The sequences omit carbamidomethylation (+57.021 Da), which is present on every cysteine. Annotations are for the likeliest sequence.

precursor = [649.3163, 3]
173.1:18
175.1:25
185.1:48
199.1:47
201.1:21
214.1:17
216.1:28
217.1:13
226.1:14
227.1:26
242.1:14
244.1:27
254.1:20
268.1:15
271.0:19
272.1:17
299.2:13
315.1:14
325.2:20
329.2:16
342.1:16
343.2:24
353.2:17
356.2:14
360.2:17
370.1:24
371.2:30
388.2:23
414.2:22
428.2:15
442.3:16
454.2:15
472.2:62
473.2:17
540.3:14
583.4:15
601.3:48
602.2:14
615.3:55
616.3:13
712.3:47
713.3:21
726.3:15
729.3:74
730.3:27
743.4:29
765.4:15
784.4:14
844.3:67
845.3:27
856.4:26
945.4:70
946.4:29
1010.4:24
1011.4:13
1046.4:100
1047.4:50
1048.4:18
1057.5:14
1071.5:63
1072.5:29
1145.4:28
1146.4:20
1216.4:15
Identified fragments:
  1046.4 y9
  729.3 y6
  945.4 y8
  844.3 y7
  472.2 y4
  1047.4 y9 isotope
  601.3 y5
  185.1 y1
  712.3 b9-H2O or y6-NH3
  371.2 y3
  946.4 y8 isotope
  1145.4 y10
  845.3 y7 isotope
  370.1 b5-H2O
  388.2 b5
  1146.4 y10 isotope
  271.0 b4-H2O
  360.2 a5
  473.2 y4 isotope
  1216.4 y11
  454.2 y4-H2O
  540.3 b7-H2O
  602.2 y5 isotope
What it could be:
  GSSGVGLTAAVTTDQETGER(+10.01) - firm, 99%
PTMs: a heavy SILAC label on R20
Molecular formula: C71[13C]6H130N20[15N]4O34
Monoisotopic mass: 1944.9264 Da
Bond coverage: 11 of 19
Source protein: DNA replication licensing factor MCM3 (MCM3, P25205)
Location: 372-391
Species: Homo sapiens
Residues whose order the peaks leave open: G1-V5, G6-A9, G18-E19

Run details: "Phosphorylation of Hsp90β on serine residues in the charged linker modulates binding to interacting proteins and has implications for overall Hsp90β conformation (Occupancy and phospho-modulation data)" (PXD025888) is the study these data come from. Biological source: Homo sapiens. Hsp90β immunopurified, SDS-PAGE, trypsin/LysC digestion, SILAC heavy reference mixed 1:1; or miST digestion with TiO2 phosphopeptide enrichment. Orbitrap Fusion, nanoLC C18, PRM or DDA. What were the spectra measured on? Orbitrap Fusion. Fragment tolerance: 0.5 m/z.